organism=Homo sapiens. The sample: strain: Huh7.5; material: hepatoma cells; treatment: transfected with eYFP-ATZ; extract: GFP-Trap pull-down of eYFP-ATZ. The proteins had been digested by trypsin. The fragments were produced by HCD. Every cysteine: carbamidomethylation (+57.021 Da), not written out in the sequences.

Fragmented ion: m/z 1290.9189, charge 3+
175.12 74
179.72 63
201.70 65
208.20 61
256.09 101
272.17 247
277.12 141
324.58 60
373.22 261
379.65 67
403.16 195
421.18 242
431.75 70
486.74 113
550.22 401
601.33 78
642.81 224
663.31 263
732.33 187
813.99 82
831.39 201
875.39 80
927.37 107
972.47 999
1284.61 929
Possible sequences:
* [Acetyl]-SGSFELSVQDLNDLLSDGSGCYSLPSQPCNEVTPR | 90%
Mods: acetylation on the N-terminus
Protein: Dual specificity protein phosphatase 3 (DUSP3, P51452)
Organism: Homo sapiens
Precursor neutral mass: 3869.735 Da
Assignments: y(8)+ = 972.47; y(11)+ = 1284.61; b(5)+ = 550.22; b(6)+ = 663.31; y(3)+ = 373.22; y(2)+ = 272.17; b(4)+ = 421.18; y(11)++ = 642.81; b(8)-H2O+ = 831.39; b(4)-H2O+ = 403.16; b(7)-H2O+ = 732.33; FE internal = 277.12; y(8)++ = 486.74; b(3)-H2O+ = 256.09; y(5)+ = 601.33; y(1)+ = 175.12